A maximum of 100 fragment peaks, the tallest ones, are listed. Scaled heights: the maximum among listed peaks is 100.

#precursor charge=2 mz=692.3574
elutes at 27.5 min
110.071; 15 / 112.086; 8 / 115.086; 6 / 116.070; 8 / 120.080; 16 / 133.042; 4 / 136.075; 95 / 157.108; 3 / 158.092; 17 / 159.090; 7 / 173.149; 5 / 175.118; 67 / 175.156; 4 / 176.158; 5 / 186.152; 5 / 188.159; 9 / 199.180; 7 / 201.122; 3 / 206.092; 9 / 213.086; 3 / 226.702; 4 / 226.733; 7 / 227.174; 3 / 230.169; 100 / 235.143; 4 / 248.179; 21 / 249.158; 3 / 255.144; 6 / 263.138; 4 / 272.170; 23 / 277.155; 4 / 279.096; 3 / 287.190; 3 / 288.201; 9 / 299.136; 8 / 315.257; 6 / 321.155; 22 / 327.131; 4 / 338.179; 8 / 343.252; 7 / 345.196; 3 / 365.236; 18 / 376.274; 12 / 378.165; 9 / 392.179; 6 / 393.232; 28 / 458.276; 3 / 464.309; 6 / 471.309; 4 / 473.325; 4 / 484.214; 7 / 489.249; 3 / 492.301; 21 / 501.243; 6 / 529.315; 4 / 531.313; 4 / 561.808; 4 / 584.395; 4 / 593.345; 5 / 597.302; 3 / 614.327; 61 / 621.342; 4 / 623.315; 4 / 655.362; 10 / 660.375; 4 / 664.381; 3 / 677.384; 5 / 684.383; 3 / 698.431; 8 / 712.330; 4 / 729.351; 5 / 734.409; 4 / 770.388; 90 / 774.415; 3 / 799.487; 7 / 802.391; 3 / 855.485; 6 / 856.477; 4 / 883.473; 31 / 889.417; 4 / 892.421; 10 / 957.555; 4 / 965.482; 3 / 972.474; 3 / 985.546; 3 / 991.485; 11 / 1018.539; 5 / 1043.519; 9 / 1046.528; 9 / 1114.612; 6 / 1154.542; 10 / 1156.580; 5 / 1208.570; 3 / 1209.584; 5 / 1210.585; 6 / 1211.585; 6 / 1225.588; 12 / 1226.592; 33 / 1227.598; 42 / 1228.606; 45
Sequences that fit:
* (tmt)-YVYDLYYR (0.99)
PTMs: a TMT 6/10/11-plex tag on the N-terminus | Monoisotopic mass: 1382.7073 Da | Bond coverage: 7 of 7 | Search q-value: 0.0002 | Source protein: (thale cress) hypothetical protein (At4g21110, A0A384L3G1) | Location: 59-66 | Measured neutral mass: 1382.700 Da | Order not fixed by the main ion series: none
Peak identities:
175.12	y1
338.18	y2
501.24	y3
614.33	y4
729.35	y5
892.42	y6
991.49	y7
393.23	b1
492.30	b2
655.36	b3
770.39	b4
883.47	b5
1046.53	b6
157.11	y1-H2O
158.09	y1-NH3
321.16	y2-NH3
484.21	y3-NH3
597.30	y4-NH3
712.33	y5-NH3
365.24	a1
464.31	a2
855.49	a5
1018.54	a6
235.14	int(VY-CO)
249.16	int(LY-CO)
263.14	int(VY)
277.16	int(LY)
279.10	int(YD)
299.14	int(YY-CO)
327.13	int(YY)
378.17	int(VYD)
392.18	int(YDL)
112.09	immonium R-NH3
136.08	immonium Y
230.17	intact tag
856.48	a5 13C

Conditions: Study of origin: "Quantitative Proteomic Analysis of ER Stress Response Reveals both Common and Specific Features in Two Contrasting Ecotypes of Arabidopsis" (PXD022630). Taxon: Arabidopsis thaliana. Sample conditions: material: whole seedlings. The proteins had been digested by trypsin. These are HCD spectra acquired on Q Exactive.